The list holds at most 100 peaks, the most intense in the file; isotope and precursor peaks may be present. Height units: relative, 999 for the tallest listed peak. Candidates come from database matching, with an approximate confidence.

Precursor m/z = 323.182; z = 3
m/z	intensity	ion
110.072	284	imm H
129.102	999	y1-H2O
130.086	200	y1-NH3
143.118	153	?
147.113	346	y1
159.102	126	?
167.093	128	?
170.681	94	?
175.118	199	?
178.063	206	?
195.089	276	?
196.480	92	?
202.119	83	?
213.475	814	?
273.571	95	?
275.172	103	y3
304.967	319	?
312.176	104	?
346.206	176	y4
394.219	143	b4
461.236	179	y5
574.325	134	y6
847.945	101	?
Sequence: AKGHLDAGAK (0.99)
PTMs: none
Calculated monoisotopic mass: 966.5247 Da
Bonds covered: 5 of 9
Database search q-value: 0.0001
Source protein: Glyceraldehyde-3-phosphate dehydrogenase (gap, P9WN83)
Residues: 113-122
Stretches of unproven order: A1-H4, G8-A9

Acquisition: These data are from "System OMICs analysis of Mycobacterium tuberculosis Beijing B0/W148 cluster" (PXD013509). Biological source: Mycobacterium tuberculosis. Sample conditions: material: cells; medium: Middlebrook 7H9 with OADC; extract: whole-cell lysate, in-gel trypsin digest. Digested with trypsin. Instrument: Q Exactive.